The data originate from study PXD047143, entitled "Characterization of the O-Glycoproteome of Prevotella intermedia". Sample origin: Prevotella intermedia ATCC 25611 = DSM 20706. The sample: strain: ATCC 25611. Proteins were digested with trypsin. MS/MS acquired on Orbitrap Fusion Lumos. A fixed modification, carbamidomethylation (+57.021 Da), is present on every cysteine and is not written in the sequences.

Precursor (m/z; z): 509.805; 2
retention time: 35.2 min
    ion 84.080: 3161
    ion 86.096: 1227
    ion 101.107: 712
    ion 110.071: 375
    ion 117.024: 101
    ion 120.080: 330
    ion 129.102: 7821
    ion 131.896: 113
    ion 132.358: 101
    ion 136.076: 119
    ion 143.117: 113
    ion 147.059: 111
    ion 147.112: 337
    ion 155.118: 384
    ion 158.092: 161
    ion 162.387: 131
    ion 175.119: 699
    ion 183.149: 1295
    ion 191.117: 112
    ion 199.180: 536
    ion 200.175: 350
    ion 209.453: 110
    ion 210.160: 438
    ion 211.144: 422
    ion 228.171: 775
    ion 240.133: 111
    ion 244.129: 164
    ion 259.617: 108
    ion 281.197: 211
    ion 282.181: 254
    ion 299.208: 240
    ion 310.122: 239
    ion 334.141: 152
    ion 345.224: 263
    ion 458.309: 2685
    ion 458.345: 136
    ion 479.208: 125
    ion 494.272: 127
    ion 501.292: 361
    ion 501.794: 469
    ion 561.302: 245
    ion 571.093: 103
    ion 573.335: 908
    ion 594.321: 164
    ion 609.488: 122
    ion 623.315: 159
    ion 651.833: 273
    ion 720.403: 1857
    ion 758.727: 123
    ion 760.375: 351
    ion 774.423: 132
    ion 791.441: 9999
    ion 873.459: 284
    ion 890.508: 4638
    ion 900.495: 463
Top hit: KVAFDLGLR (99%)
Modified residues: none | Calculated mass: 1017.5971 Da | Explained intensity: 66% | Bond coverage: 7 of 8 | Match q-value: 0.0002 | Neutral mass: 1017.595 Da | Order not shown by the fragments: G7-L8
Fragment assignments:
y7 791.441
y8 890.508
imm K-17 84.080
y4 458.309
y6 720.403
imm L/I 86.096
y5 573.335
b2 228.171
a1 101.107
y1 175.119
b2-18 210.160
b2-17 211.144
prec-17(2+) 501.292
a2 200.175
imm F 120.080
y3 345.224
b3-17 282.181
b5 561.302
b3 299.208
b3-18 281.197
y1-17 158.092
internal AFD 334.141